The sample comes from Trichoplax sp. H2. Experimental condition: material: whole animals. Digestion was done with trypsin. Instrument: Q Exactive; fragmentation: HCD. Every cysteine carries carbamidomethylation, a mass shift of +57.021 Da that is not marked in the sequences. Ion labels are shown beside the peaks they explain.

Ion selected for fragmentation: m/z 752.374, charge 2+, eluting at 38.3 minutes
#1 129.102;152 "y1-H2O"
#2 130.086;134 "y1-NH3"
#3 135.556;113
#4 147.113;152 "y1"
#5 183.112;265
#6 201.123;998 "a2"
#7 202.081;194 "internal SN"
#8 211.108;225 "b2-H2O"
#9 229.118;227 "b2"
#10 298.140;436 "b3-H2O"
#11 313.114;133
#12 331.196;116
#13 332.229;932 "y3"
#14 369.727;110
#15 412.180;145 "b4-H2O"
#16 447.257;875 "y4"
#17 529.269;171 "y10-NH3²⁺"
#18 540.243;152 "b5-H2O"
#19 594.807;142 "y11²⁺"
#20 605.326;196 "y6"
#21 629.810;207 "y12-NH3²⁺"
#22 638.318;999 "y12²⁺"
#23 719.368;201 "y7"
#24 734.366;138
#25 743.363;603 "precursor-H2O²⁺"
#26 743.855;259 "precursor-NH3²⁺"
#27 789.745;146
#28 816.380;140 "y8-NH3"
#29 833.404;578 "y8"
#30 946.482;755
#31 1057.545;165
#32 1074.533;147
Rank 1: EVSNQLNNSAN(+0.98)GKK - 99%
Formula: C60H102N20O25
Share of listed intensity explained: 80%
Bond coverage: 8 of 13
Protein: Translocon-associated protein subunit gamma (TRIADDRAFT_57750, B3S0B2)
Precursor neutral mass: 1502.733 Da